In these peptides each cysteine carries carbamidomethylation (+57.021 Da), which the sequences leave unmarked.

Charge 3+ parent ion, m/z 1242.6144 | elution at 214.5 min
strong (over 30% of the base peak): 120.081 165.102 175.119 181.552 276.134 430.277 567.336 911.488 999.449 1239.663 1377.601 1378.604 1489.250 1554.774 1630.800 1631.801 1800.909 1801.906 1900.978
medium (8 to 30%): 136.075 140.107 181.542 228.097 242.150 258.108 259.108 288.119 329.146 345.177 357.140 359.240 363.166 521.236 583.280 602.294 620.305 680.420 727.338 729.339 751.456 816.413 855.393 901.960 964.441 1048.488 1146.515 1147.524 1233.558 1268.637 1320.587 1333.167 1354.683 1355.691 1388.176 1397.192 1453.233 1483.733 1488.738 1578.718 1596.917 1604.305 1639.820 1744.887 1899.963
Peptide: FQSSAVMALQEASEAYLVGLFEDTNLCAIHAK[+56.0262]R
Assignment confidence: 90%
PTMs: propionylation on K32 | Matched intensity: 50% | Source protein: Histone H3.2 (H3C15, Q71DI3) | Residues: 85-117 | Species: Homo sapiens | Observed mass: 3724.821 Da | Order not shown by the fragments: F1-Q2, S4-A5, M7-L17, G19-L20, T24-L26
What each peak is: y1 +R = 175.119, y2 +K[+56.0262] = 359.240, y3 +A = 430.277, y4 +H = 567.336, y5 +I = 680.420, y6 +A = 751.456, y7 +C = 911.488, y10 +TNL = 1239.663, y11 +D = 1354.683, y12 +E = 1483.733, y13 +F = 1630.800, y15 +GL = 1800.909, y16 +V = 1899.963, b2 +FQ = 276.134, b3 +S = 363.166, b5 +SA = 521.236, b6 +V = 620.305, b2-NH3 = 259.108, b6-H2O = 602.294, EAS internal = 288.119, QEA internal = 329.146, SSAV internal = 345.177, immonium F = 120.081, immonium Y = 136.075, y11 M+1 = 1355.691, y15 M+1 = 1801.906, y16 M+1 = 1900.978

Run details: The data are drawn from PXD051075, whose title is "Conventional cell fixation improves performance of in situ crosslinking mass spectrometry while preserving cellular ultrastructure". Organisms in this study: Escherichia coli and Homo sapiens. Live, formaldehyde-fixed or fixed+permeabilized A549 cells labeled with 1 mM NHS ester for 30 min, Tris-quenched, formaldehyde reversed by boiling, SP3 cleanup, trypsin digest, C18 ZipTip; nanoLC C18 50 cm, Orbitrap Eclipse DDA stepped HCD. Recorded for this sample: strain: A549; material: cells; treatment: 4% formaldehyde fixation; dose: 1 mM labeling reagent; time: 30 min labeling; medium: Ham's F-12K with 10% FBS. The digesting enzyme was trypsin. Instrument: Orbitrap Eclipse; fragmentation: HCD.